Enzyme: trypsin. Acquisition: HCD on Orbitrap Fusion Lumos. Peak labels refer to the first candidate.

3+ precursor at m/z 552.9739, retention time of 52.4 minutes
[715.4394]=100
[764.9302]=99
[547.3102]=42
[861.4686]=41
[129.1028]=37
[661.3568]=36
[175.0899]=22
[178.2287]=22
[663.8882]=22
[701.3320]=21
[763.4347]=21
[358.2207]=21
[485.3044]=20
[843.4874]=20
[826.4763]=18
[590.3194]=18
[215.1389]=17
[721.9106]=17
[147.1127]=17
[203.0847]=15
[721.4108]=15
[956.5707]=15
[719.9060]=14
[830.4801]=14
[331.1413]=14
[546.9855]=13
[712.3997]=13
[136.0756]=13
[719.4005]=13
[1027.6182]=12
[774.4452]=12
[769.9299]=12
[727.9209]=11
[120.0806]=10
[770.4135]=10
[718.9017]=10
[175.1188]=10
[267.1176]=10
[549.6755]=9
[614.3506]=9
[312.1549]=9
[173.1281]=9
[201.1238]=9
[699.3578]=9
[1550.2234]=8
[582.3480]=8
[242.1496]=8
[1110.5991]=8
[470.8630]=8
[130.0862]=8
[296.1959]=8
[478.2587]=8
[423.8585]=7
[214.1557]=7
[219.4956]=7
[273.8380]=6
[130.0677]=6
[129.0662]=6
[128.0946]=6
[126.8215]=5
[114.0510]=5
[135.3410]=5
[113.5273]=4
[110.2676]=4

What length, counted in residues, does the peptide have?
The peptide is 15 residues long.

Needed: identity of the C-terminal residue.
K, lysine.

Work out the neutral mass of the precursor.
1655.900 Da [(m/z − 1.00728) × 3].

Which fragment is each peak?
147.1127 y1, 715.4394 y6, 358.2207 y6 2+, 843.4874 y7, 956.5707 y8, 1027.6182 y9, 614.3506 y11 2+, 663.8882 y12 2+, 727.9209 y13 2+, 763.4347 y14 2+, 203.0847 b2, 331.1413 b3, 701.3320 b7, 129.1028 y1-H2O, 130.0862 y1-NH3, 826.4763 y7-NH3, 718.9017 y13-H2O 2+, 719.4005 y13-NH3 2+, 175.0899 a2, 719.9060 y13-NH3 2+ M+1

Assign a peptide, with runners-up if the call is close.
MAQVEAALQPETLKK
ID confidence: confident, 99%

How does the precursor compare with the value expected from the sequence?
The theoretical value, m/z 552.9712, yields a relative error of +5.0 ppm.

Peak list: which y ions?
y1, y6, y7, y8, y9, y11, y12, y13 and y14.

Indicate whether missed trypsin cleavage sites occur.
The number of missed sites is 1: after K14.

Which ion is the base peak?
That peak, m/z 715.4394, is y6: the last 6 residues (PETLKK), charge 1+.